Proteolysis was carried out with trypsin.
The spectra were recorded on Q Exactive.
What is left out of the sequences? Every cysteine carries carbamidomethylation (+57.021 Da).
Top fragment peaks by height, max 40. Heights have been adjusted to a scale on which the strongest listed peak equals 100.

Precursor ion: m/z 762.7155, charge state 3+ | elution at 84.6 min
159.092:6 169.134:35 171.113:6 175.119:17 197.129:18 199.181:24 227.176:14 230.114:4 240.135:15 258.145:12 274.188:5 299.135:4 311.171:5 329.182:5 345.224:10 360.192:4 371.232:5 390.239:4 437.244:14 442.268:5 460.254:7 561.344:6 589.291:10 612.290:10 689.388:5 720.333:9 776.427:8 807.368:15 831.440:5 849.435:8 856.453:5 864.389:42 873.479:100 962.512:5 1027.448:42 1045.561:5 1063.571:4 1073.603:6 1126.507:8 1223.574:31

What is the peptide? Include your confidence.
LLYATSEALTPVYGSMEDAVR
Confidence in the match: high, 99%

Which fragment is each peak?
169.134 -> internal PV-CO | 171.113 -> internal AV | 175.119 -> y(1) | 197.129 -> internal PV | 199.181 -> a(2) | 227.176 -> b(2) | 274.188 -> y(2) | 345.224 -> y(3) | 360.192 -> internal PVY | 390.239 -> b(3) | 460.254 -> y(4) | 589.291 -> y(5) | 612.290 -> y(11)^2 | 720.333 -> y(6) | 807.368 -> y(7) | 849.435 -> b(8) | 864.389 -> y(8) | 962.512 -> b(9) | 1027.448 -> y(9) | 1045.561 -> b(10)-H2O | 1063.571 -> b(10) | 1223.574 -> y(11)

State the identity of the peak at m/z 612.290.
The signal at m/z 612.290 is annotated y(11)^2: the last 11 residues (PVYGSMEDAVR), charge 2+.

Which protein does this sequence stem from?
TIGR02265 family protein (MXAN_5830, Q1D056), residues 68 to 88.